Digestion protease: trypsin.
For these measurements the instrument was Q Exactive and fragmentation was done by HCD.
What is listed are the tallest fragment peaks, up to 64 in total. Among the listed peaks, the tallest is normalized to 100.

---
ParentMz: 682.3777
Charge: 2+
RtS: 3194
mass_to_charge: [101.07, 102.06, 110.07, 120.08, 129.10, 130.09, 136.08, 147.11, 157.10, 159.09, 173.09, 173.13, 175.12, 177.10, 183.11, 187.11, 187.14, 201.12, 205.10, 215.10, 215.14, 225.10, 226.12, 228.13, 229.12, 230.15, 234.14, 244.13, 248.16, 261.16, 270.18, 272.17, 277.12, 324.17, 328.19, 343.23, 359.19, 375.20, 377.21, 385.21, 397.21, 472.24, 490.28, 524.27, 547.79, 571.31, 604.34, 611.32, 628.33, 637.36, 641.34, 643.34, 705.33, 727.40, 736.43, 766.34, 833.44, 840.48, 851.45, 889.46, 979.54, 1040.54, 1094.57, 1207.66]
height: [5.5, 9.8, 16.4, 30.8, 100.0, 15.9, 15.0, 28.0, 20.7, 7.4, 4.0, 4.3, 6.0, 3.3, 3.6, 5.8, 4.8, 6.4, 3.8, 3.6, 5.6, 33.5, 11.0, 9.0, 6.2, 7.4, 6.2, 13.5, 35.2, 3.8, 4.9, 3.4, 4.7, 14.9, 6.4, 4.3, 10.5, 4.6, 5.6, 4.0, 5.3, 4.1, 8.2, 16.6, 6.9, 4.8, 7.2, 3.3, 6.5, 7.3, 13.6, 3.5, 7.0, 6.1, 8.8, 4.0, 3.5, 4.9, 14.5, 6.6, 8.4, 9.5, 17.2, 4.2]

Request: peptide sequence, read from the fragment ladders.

Neutral mass 1362.741 Da (precursor m/z 682.3777, 2+).

y series from the C-terminal end, starting value H2O + H+ (19.018):
y1 147.11: +128.09 = K
y2 248.16: +101.05 = T
y3 377.21: +129.05 = E
y4 524.27: +147.06 = F
y5 637.36: +113.09 = L/I
y6 736.43: +99.07 = V
y7 851.45: +115.02 = D
y8 979.54: +128.09 = K
y9 1094.57: +115.03 = D
y10 1207.66: +113.09 = L/I
Final y -> MH+: 156.09 = a gap, perhaps R, or G + V

b-ion ladder, read starting at the N-terminus, from a single proton (1.007):
b? 157.10: +156.09 = a gap, perhaps R, or G + V
b? 270.18: +113.08 = L/I
b? 385.21: +115.03 = D
b? 628.33: +243.12 = a gap, perhaps D + K, or G + W, or R + S
b? 727.40: +99.07 = V
b? 840.48: +113.08 = L/I

What the steps support is [gap 156.09]LDKDVLFETK; they leave the rest open. L = Leu or Ile.

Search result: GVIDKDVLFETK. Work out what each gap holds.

156.09 Da is GV, whose residues add up to 156.090.
Whole peptide: calculated 1362.739 Da, measured 1362.741.

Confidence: 99%
What each peak is:
  102.06 E immonium
  120.08 F immonium
  129.10 a2
  130.09 y1-NH3
  147.11 y1
  157.10 b2
  187.11 int. DV-CO
  201.12 int. ID-CO
  215.10 int. DV
  229.12 int. ID
  230.15 y2-H2O
  244.13 int. DK
  248.16 y2
  261.16 int. LF
  270.18 b3
  277.12 int. FE
  328.19 int. VID
  359.19 y3-H2O
  377.21 y3
  385.21 b4
  472.24 int. IDKD
  490.28 y8++
  524.27 y4
  547.79 y9++
  604.34 y10++
  628.33 b6
  637.36 y5
  727.40 b7
  736.43 y6
  833.44 y7-H2O
  840.48 b8
  851.45 y7
  979.54 y8
  1094.57 y9
  1207.66 y10